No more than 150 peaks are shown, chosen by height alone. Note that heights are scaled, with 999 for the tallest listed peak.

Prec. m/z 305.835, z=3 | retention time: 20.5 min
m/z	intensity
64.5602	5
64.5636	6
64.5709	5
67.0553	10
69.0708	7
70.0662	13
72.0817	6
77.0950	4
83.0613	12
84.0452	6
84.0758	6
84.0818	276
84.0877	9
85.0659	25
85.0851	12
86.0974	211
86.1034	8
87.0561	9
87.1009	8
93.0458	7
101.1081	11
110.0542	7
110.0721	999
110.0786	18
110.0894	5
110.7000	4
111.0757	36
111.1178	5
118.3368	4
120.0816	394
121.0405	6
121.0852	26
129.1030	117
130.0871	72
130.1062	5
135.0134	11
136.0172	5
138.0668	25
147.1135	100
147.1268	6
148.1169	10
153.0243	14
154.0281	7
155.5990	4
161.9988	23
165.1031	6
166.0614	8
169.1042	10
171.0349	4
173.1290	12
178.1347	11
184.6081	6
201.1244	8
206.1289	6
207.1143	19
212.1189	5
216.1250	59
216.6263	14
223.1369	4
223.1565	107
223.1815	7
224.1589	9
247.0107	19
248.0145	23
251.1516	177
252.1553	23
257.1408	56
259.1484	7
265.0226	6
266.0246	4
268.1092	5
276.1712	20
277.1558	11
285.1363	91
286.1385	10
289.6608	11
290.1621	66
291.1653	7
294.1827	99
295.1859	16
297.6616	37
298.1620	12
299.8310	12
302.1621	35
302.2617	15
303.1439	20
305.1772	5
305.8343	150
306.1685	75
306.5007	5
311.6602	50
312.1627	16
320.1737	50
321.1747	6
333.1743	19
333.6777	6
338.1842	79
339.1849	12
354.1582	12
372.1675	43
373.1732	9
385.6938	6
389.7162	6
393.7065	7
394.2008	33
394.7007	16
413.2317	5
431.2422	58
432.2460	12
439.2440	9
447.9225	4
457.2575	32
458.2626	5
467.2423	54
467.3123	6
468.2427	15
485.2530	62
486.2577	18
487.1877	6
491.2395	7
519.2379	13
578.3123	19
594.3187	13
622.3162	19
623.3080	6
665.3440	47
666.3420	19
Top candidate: HLSFHFK
Confidence: 99%
Modifications: none | Elemental formula: C45H62N12O9 | Explained intensity: 84% | Cleavages seen: 6 of 6 | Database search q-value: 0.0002 | Taxon: Equus caballus | Observed mass: 914.483 Da | Stretches of unproven order: none
Ions assigned: 84.0818 K-NH3 immonium; 85.0851 K-NH3 immonium isotope; 86.0974 L/I immonium; 87.1009 L/I immonium isotope; 101.1081 K immonium; 110.0721 H immonium; 120.0816 F immonium; 121.0852 F immonium isotope; 129.1030 y1-H2O; 130.0871 y1-NH3; 130.1062 y1-H2O isotope; 147.1135 y1; 148.1169 y1 isotope; 173.1290 int(LS-CO); 201.1244 int(LS); 216.1250 y3++; 216.6263 y3++ isotope; 223.1565 a2; 224.1589 a2 isotope; 251.1516 b2; 252.1553 b2 isotope; 257.1408 int(FH-CO); 276.1712 y2-H2O; 277.1558 y2-NH3; 285.1363 int(FH); 286.1385 int(FH) isotope; 289.6608 y4++; 294.1827 y2; 295.1859 y2 isotope; 299.8310 precursor-H2O+++; 305.8343 precursor+++; 306.1685 precursor+++ isotope; 306.5007 precursor+++ 2nd isotope; 311.6602 b5++; 312.1627 b5++ isotope; 320.1737 b3-H2O; 321.1747 b3-H2O isotope; 333.1743 y5++; 333.6777 y5++ isotope; 338.1842 b3; 339.1849 b3 isotope; 354.1582 int(SFH-H2O); 372.1675 int(SFH); 373.1732 int(SFH) isotope; 389.7162 y6++; 413.2317 y3-H2O; 431.2422 y3; 432.2460 y3 isotope; 457.2575 a4; 458.2626 a4 isotope; 467.2423 b4-H2O; 468.2427 b4-H2O isotope; 485.2530 b4; 486.2577 b4 isotope; 519.2379 int(SFHF); 578.3123 y4; 594.3187 a5; 622.3162 b5; 665.3440 y5; 666.3420 y5 isotope

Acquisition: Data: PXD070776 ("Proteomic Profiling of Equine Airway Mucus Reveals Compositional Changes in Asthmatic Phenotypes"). Sample organism: Equus caballus. Experimental condition: material: airway mucus from bronchoalveolar lavage fluid; extract: Alcian Blue precipitated mucus pellet, FASP tryptic digest. Peptides were produced with trypsin as the protease. The mass spectrometer used was Q Exactive HF, with HCD as the fragmentation method.